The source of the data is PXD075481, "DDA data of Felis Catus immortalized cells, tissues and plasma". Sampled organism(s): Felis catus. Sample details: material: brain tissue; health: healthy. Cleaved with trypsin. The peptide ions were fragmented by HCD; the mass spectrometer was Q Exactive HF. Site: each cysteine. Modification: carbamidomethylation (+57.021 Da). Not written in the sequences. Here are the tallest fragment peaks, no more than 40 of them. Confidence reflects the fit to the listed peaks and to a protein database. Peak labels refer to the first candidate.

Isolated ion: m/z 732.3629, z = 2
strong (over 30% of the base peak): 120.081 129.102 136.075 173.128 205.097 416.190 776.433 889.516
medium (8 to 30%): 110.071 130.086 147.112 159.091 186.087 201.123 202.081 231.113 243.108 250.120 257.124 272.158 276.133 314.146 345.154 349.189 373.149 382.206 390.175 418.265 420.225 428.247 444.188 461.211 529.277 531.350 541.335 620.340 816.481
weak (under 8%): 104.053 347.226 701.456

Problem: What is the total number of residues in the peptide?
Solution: Its length is 14 residues.

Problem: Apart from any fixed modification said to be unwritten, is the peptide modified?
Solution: No.

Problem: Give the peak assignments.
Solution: 147.112 y1 +K | 347.226 y3 +SL | 418.265 y4 +A | 531.350 y5 +L | 701.456 y7 +GI | 816.481 y8 +D | 201.123 b2 +SL | 129.102 y1-H2O | 130.086 y1-NH3 | 173.128 a2 | 272.158 internal LAS | 104.053 imm(M)

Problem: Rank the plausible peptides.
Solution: SLNSDMDGILASLK (prob. 0.90)

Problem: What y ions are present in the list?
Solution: y1, y3, y4, y5, y7 and y8.

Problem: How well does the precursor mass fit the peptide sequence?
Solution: The calculated m/z comes out at 732.3741, for an error of -15.4 ppm.

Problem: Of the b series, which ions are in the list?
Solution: b2.

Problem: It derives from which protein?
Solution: enoyl-CoA hydratase (HADHA, A0ABI7XMS2), residues 647 to 660.